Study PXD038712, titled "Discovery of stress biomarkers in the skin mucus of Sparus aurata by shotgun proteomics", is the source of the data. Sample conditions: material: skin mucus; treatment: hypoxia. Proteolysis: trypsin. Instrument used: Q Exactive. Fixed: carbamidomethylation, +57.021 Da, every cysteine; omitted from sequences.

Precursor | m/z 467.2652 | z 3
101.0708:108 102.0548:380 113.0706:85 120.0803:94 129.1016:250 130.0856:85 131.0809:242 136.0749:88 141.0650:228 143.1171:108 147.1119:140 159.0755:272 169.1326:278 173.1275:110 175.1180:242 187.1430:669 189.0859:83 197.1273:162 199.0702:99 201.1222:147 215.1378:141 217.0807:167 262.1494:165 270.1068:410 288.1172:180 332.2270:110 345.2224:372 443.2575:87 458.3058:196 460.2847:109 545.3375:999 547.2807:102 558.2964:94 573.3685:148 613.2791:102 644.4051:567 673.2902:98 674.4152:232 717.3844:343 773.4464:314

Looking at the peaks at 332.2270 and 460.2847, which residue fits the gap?
Gap of 128.0577 observed, consistent with residue mass 128.0586 for glutamine (Q).

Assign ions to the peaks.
{"imm Q": 101.0708, "y1-H2O": 129.1016, "y1-NH3": 130.0856, "y1": 147.1119, "a2": 169.1326, "b2": 197.1273, "y3": 332.2270, "y4-NH3": 443.2575, "y4": 460.2847, "y5": 573.3685, "b6": 613.2791, "y6": 674.4152}

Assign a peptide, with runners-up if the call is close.
PVVDDSLTLQGKK
Posterior probability: 99%

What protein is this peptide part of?
IQ motif containing GTPase activating protein 1 (IQGAP1, A0A671W2W0), residues 1521 to 1533.

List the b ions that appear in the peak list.
b2 and b6.